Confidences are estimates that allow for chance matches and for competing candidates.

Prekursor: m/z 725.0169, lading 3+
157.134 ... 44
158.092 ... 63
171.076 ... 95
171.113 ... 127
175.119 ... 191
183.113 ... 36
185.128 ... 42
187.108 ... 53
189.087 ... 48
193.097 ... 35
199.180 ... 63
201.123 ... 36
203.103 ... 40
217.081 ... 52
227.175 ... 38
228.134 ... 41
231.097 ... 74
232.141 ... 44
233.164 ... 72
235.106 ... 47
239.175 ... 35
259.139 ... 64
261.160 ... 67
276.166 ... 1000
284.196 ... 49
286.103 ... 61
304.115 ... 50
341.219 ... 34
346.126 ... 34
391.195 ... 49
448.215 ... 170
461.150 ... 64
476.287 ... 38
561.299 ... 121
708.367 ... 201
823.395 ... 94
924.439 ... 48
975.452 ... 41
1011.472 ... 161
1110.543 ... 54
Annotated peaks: 175.12 is y(1) +R, 276.17 is y(2) +T, 391.20 is y(3) +D, 448.22 is y(4) +G, 561.30 is y(5) +I, 708.37 is y(6) +F, 823.40 is y(7) +D, 924.44 is y(8) +T, 1011.47 is y(9) +S, 1110.54 is y(10) +V, 171.11 is b(2) +GI, 284.20 is b(3) +L, 341.22 is b(4) +G, 158.09 is y(1)-NH3, 259.14 is y(2)-NH3, 171.08 is int ST-H2O, 187.11 is int VS, 189.09 is int ST, 199.18 is int IL-CO, 203.10 is int TE-CO, 217.08 is int TD, 227.18 is int IL, 231.10 is int TE, 233.16 is int FI-CO, 261.16 is int FI, 286.10 is int STD-H2O, 304.12 is int STD, 346.13 is int TED, 461.15 is int TEDD
Best hit: GILGYTEDDVVSTDFIGDTR (confidence 99%)
PTMs: none
Elemental formula: C94H145N23O36
Theoretical neutral mass: 2172.0223 Da
Error: +3.0 ppm
Backbone bonds with an ion: 13 of 19
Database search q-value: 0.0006
Observed mass: 2172.029 Da

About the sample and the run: The digesting enzyme was trypsin. The peptide ions were fragmented by HCD.